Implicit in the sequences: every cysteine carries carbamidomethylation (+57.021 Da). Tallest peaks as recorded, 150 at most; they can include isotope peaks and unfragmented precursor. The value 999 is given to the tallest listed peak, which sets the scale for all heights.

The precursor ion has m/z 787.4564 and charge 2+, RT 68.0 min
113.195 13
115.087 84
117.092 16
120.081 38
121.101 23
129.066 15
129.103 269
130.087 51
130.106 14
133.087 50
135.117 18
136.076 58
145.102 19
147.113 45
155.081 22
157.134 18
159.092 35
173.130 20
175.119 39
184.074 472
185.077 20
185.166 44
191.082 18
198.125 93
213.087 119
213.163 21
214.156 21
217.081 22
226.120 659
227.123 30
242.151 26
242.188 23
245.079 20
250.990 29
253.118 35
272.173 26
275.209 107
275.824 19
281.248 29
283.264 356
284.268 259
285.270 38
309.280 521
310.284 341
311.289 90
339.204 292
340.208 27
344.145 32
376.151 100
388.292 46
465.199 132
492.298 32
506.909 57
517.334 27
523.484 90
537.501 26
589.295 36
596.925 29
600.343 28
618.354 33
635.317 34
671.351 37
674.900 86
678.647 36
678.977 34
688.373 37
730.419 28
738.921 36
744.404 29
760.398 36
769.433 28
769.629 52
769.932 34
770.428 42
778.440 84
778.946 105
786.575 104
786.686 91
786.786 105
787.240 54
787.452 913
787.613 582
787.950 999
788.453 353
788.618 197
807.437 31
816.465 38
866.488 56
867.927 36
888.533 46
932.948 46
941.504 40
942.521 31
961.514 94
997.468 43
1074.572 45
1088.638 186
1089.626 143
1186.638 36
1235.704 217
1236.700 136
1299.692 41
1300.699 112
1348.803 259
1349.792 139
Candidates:
1. PQLFSLNKEELKK (0.99)
PTMs: none
Calculated mass: 1572.8875 Da
Precursor mass error: +6.8 ppm
Intensity explained: 47%
Protein: Epidermal growth factor receptor kinase substrate 8-like protein 2 (EPS8L2, Q9H6S3)
Protein positions: 656-668
Residues whose order the peaks leave open: S5-L6, N7-E9
Peak labels: 787.95 is parent++ M+1, 787.45 is parent++, 226.12 is b(2), 788.45 is parent++ M+2, 339.20 is b(3), 129.10 is y(1)-H2O, 1348.80 is y(11), 1235.70 is y(10), 1088.64 is y(9), 1236.70 is y(10) M+1, 275.21 is y(2), 778.95 is parent-NH3++, 198.13 is a(2), 674.90 is y(11)++, 778.44 is parent-H2O++, 130.09 is y(1)-NH3, 388.29 is y(3), 888.53 is y(7), 147.11 is y(1), 1299.69 is b(11), 120.08 is imm. F, 738.92 is y(12)++, 618.35 is y(10)++, 492.30 is y(8)-H2O++, 227.12 is b(2) M+1, 730.42 is y(12)-NH3++, 340.21 is b(3) M+1, 517.33 is y(4), 130.11 is y(1)-H2O M+1

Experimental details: Species sampled: Homo sapiens. The fragments were produced by HCD.